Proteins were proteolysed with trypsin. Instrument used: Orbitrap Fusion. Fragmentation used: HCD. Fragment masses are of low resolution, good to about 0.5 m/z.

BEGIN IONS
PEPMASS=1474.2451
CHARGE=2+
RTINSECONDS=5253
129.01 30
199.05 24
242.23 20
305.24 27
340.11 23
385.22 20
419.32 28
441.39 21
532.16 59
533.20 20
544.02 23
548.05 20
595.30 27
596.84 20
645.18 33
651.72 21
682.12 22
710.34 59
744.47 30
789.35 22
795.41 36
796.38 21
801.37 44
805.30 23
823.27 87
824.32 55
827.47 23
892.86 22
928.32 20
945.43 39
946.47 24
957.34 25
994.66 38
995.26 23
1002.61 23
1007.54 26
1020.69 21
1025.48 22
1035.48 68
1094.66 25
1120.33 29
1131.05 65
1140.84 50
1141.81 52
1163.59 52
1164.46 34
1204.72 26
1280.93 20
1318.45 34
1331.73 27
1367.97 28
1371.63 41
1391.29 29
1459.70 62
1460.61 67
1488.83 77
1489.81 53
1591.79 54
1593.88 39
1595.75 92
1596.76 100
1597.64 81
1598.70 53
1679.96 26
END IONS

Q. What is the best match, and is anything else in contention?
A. KFFGDDLPDQPAQPFEGLGSGVIINASK
ID confidence: 0.99

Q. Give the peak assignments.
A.
y3	305.24
y4	419.32
y5	532.16
y6	645.18
y7	744.47
y8	801.37
y10	945.43
y15	1488.83
y18^2	892.86
y19^2	957.34
b5	595.30
b6	710.34
b7	823.27
b9	1035.48
b10	1163.59
b12	1331.73
b13	1459.70
y1-H2O	129.01
b7-H2O	805.30
a6	682.12
a7	795.41
a9	1007.54
y5 iso1	533.20
b7 iso1	824.32
y10 iso1	946.47
b10 iso1	1164.46
b13 iso1	1460.61
y15 iso1	1489.81